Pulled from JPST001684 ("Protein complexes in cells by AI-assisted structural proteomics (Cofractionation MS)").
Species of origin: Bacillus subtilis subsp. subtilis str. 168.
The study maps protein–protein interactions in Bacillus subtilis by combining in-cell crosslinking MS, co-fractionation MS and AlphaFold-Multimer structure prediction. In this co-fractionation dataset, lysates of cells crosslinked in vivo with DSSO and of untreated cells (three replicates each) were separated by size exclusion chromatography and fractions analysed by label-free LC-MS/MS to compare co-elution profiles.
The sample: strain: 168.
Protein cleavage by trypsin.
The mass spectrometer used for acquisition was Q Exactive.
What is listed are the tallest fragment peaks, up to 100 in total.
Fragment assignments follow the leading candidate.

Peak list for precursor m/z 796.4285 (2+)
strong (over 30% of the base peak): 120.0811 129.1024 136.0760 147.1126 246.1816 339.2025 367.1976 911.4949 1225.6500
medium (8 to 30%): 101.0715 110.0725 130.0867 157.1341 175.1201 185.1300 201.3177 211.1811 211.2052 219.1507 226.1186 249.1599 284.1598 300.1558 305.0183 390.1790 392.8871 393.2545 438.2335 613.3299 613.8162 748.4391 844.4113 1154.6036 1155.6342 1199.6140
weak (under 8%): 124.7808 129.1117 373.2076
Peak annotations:
m/z 147.1126: y1
m/z 246.1816: y2
m/z 393.2545: y3
m/z 748.4391: y6
m/z 911.4949: y7
m/z 1154.6036: y9
m/z 1225.6500: y10
m/z 613.3299: y10(2+)
m/z 367.1976: b4
m/z 438.2335: b5
m/z 844.4113: b8
m/z 1199.6140: b11
m/z 129.1024: y1-H2O
m/z 130.0867: y1-NH3
m/z 226.1186: a3
m/z 339.2025: a4
m/z 157.1341: internal AI-CO
m/z 185.1300: internal AI
m/z 300.1558: internal IAD
m/z 390.1790: internal NQF
m/z 101.0715: immonium Q
m/z 120.0811: immonium F
m/z 136.0760: immonium Y
Peptide: [-17.0265]-QAAIADKYLNQFVK
Confidence: 99%
Could also be: n/a
PTMs: cyclisation to pyroglutamate on the N-terminus
Chemical formula: C74H114N18O21
Share of listed intensity explained: 84%
Bond coverage: 7 of 13
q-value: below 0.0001
Protein's organism: Bacillus subtilis
Neutral mass: 1590.842 Da